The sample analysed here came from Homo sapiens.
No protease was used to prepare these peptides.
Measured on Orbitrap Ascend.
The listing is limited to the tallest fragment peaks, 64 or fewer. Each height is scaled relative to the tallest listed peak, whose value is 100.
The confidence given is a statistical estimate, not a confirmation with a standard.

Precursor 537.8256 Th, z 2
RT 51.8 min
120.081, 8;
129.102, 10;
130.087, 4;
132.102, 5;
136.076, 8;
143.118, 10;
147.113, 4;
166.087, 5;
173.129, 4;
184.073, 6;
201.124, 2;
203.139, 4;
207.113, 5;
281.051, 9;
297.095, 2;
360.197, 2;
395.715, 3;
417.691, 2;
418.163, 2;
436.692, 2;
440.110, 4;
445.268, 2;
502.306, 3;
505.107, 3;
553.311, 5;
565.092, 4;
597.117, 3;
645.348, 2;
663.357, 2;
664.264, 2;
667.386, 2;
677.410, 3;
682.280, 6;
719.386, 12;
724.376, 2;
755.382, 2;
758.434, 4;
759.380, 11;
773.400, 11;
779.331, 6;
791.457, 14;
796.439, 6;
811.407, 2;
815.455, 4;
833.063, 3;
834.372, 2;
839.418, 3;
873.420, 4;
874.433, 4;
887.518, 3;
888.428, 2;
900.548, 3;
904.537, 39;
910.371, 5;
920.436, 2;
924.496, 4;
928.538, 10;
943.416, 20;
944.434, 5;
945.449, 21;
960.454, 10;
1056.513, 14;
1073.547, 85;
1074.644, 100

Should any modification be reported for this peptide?
Negative.

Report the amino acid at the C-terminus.
Lysine, K.

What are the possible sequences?
AVLNNRFIK
Certainty: 0.99

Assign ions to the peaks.
y1	147.113
y5	677.410
y6	791.457
y7	904.537
y8(2+)	502.306
b7	815.455
b8	928.538
y1-18	129.102
y1-17	130.087
y7-17	887.518
a2	143.118
a8	900.548
p	1074.644
imm(F)	120.081
Looks chimeric with: ISNPRDIQM, 2+, precursor 537.27. Ions: b2 201.124, y6 759.380, y7 873.420, b8 924.496, y8 960.454